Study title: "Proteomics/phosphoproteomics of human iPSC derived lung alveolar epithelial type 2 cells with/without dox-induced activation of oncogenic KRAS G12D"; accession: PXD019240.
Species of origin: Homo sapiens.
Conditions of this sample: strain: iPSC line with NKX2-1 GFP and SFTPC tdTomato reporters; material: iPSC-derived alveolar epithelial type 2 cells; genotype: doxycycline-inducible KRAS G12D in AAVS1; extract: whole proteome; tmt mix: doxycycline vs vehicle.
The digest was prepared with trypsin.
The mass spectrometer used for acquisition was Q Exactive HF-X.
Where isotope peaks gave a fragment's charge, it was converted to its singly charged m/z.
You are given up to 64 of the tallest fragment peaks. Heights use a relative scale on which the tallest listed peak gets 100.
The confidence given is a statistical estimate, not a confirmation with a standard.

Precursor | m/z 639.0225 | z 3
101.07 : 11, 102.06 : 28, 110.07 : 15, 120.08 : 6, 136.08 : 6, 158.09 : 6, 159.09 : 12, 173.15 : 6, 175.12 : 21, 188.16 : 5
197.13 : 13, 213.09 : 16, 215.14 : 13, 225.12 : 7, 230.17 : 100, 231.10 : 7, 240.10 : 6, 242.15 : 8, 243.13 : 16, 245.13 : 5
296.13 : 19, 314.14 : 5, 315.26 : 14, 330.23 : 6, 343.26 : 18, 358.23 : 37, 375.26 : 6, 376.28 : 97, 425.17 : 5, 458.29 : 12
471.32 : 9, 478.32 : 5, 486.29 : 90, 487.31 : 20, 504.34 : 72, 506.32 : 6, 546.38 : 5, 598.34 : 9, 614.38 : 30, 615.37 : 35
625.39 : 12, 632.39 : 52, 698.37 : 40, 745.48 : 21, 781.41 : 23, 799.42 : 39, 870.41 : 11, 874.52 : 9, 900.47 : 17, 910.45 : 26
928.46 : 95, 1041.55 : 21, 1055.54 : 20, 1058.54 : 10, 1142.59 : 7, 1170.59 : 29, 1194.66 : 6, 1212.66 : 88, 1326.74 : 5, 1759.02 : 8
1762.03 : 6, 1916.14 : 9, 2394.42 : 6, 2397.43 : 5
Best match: (tmt)-QQPDTELEIQQK(tmt) - very high, 99%
Monoisotopic mass: 1914.0464 Da
Matched intensity: 74%
Backbone bonds with an ion: 10 of 11
From protein: Isoleucine--tRNA ligase, mitochondrial (IARS2, Q9NSE4)
Taxon: Homo sapiens
Peak annotations:
  230.17 cleaved tag
  376.28 y1
  928.46 b6
  486.29 b2
  504.34 y2
  632.39 y3
  698.37 b4
  799.42 b5
  358.23 b1
  615.37 y3-17
  614.38 y3-18
  1170.59 b8
  102.06 imm(E)
  910.45 b6-18
  781.41 b5-18
  745.48 y4
  1041.55 b7
  487.31 y2-17
  296.13 int PDT-18
  900.47 a6
  243.13 int EL
  213.09 int PD
  215.14 int EL-28
  458.29 a2
  101.07 imm(Q)
  874.52 y5
  242.15 int IQ
  225.12 int EL-18
  1142.59 a8
  231.10 int TE
  330.23 a1
  314.14 int PDT